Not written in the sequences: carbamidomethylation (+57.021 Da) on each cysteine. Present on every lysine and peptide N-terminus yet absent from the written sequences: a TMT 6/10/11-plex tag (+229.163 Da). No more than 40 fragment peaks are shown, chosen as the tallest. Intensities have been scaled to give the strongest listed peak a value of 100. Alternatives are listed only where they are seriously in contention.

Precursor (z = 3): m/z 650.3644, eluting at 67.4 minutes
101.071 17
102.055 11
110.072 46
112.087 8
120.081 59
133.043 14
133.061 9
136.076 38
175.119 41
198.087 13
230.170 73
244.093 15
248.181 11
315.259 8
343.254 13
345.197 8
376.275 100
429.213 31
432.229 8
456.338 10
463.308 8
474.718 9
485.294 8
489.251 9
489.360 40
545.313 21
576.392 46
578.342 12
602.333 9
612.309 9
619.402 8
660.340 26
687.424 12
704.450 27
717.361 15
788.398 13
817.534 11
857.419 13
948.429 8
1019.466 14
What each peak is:
m/z 376.275: y1 +K
m/z 489.360: y2 +I
m/z 576.392: y3 +S
m/z 704.450: y4 +Q
m/z 817.534: y5 +I
m/z 345.197: b1 +D
m/z 432.229: b2 +S
m/z 545.313: b3 +I
m/z 660.340: b4 +D
m/z 788.398: b5 +Q
m/z 948.429: b6 +C
m/z 1019.466: b7 +A
m/z 687.424: y4-NH3
m/z 101.071: imm(Q)
m/z 133.043: imm(C(cam))
m/z 230.170: tag ion
Top candidate: DSIDQCALIQSIK
Estimated confidence: 99%
Other contenders: n/a
Modified residues: only the fixed ones
Elemental formula: C78[13C]8H147N19[15N]2O27S
Precursor error: +0.4 ppm
Intensity explained: 51%
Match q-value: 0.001
Protein: Collagen alpha-3(VI) chain (COL6A3, P12111)
Position in protein: 2372-2384
Measured neutral mass: 1948.071 Da
Specificity: one end was not made by the enzyme
Order taken from the database: none

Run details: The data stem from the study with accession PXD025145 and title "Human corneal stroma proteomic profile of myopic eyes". The sample was obtained from Homo sapiens. The sample: run type: fraction series; material: corneal stroma tissue (surgical lenticule); clinical group: myopia; tmt channels: low myopia (3 pools) and high myopia (3 pools); fraction: fraction 8. Digested with trypsin. Spectra were recorded on Q Exactive using HCD fragmentation.